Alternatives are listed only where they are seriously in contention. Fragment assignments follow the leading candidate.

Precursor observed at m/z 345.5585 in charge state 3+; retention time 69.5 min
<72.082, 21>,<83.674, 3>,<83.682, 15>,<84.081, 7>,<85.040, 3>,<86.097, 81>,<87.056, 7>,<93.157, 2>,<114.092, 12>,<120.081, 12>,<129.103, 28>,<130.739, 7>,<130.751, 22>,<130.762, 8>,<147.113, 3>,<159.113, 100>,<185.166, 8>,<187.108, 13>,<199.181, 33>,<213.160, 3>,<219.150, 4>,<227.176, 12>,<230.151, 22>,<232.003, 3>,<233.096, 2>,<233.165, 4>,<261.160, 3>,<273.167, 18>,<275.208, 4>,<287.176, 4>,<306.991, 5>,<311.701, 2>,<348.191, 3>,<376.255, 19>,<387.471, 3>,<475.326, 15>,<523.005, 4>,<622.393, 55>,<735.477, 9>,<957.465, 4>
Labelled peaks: 147.113 -> y1, 275.208 -> y2, 376.255 -> y3, 475.326 -> y4, 622.393 -> y5, 311.701 -> y5(2+), 735.477 -> y6, 187.108 -> b2, 129.103 -> y1-H2O, 159.113 -> a2, 185.166 -> internal VL-CO, 199.181 -> internal LL-CO, 213.160 -> internal VL, 227.176 -> internal LL, 230.151 -> internal TK, 233.165 -> internal LF-CO, 261.160 -> internal LF, 348.191 -> internal FVT, 72.082 -> imm. V, 84.081 -> imm. K-NH3, 86.097 -> imm. L/I, 120.081 -> imm. F
Proposed peptide: SVLLFVTKK [0.99]
PTMs: none; Formula: C50H87N11O12; Backbone bonds with an ion: 7 of 8; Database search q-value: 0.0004; Protein's organism: Homo sapiens; Observed mass: 1033.654 Da; Order taken from the database: S1-V2

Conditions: Source species: Homo sapiens. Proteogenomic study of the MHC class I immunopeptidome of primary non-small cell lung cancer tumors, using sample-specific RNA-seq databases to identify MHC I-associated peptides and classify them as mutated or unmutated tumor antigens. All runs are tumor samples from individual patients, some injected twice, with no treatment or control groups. Experimental condition: material: lung tumor tissue; clinical group: non-small cell lung carcinoma; extract: MHC class I immunoprecipitation (W6/32), eluted peptides. The experiment did not involve protease digestion of the sample. Instrument for these spectra: orbitrap.